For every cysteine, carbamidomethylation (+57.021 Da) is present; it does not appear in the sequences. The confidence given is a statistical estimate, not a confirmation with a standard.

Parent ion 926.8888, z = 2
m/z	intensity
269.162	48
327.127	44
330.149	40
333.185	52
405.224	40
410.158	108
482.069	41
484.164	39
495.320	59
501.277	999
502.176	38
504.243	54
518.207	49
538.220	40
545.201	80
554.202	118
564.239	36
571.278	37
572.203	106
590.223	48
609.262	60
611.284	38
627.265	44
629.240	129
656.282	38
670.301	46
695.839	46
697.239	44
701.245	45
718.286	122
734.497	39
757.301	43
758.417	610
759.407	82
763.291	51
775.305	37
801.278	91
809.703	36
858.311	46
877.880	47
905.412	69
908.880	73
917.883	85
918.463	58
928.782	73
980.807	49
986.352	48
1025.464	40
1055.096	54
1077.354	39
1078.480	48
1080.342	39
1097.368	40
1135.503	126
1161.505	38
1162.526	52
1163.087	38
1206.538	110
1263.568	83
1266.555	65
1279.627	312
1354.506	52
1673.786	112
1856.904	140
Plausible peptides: unassigned

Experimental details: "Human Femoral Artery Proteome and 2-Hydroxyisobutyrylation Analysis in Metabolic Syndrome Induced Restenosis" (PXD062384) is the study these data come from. Biological source: Homo sapiens. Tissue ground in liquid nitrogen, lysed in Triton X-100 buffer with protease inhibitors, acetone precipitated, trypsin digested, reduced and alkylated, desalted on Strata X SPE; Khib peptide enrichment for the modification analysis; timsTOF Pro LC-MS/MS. Digestion: trypsin. What were the spectra measured on? timsTOF Pro. Fragment m/z values are singly charged equivalents where a charge could be assigned, and as recorded otherwise.